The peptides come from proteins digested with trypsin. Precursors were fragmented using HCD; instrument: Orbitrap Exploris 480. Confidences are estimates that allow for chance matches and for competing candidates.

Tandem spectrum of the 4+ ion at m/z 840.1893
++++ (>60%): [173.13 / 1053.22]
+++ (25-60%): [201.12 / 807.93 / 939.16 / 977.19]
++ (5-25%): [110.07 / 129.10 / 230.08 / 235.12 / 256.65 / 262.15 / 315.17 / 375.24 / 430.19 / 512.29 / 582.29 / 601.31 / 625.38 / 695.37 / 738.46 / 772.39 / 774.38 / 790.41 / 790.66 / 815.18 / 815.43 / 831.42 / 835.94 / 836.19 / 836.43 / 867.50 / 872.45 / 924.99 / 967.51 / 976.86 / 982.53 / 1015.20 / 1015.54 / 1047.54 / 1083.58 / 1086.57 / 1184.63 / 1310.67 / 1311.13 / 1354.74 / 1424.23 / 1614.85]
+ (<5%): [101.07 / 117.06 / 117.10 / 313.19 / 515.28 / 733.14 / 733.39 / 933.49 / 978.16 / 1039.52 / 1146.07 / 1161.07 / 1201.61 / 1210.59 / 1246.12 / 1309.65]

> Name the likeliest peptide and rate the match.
{"TVNDIPERPEVMKPHPYGLTTDELLHISR": "99%"}

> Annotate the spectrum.
| m/z | ion |
|---|---|
| 262.15 | y2 |
| 375.24 | y3 |
| 512.29 | y4 |
| 256.65 | y4 2+ |
| 625.38 | y5 |
| 313.19 | y5 2+ |
| 738.46 | y6 |
| 867.50 | y7 |
| 982.53 | y8 |
| 1083.58 | y9 |
| 1184.63 | y10 |
| 1354.74 | y12 |
| 1614.85 | y14 |
| 807.93 | y14 2+ |
| 924.99 | y16 2+ |
| 939.16 | y24 3+ |
| 976.86 | y25 3+ |
| 1015.20 | y26 3+ |
| 1053.22 | y27 3+ |
| 201.12 | b2 |
| 315.17 | b3 |
| 430.19 | b4 |
| 872.45 | b15 2+ |
| 1246.12 | b22 2+ |
| 173.13 | a2 |
| 835.94 | p-NH3 4+ |
| 230.08 | internal ND |
| 235.12 | internal PH |
| 110.07 | H immonium |
| 836.19 | p-NH3 4+ isotope |
| 836.43 | p-NH3 4+ 2nd isotope |
| 977.19 | y25 3+ isotope |
| 1015.54 | y26 3+ isotope |

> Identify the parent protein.
Type 2 DNA topoisomerase 6 subunit B (top6B, Q6LYK2, Methanococcus maripaludis), residues 224 to 252.

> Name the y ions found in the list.
y2, y3, y4, y5, y6, y7, y8, y9, y10, y12, y14, y16, y24, y25, y26 and y27.

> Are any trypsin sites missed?
No missed cleavages.